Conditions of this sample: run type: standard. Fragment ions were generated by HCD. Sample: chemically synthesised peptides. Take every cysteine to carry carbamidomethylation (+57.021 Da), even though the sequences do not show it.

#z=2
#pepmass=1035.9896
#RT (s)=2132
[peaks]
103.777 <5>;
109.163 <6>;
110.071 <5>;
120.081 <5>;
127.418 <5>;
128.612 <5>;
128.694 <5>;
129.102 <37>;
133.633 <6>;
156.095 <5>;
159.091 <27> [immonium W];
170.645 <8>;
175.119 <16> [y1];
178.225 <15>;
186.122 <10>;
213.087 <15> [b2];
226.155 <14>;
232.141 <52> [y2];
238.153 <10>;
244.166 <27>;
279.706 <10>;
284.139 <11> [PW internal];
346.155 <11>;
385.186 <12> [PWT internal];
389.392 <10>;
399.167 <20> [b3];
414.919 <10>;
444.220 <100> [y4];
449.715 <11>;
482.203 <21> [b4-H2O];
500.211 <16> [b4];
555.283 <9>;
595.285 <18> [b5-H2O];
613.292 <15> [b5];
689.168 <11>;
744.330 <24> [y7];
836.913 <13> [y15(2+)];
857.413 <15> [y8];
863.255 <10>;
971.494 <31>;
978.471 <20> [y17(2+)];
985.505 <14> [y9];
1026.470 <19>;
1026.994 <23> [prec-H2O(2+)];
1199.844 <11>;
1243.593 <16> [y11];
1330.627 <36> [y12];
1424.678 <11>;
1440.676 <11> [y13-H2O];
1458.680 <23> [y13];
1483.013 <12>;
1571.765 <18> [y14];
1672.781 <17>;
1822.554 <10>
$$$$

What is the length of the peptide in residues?
It contains 18 residues.

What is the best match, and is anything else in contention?
#1 DPWTLQSEEKIANDPDGR [0.99]

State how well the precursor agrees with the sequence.
With a calculated m/z of 1035.9900, the error comes to -0.4 ppm.

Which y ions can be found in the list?
y1, y2, y4, y7, y8, y9, y11, y12, y13, y14, y15 and y17.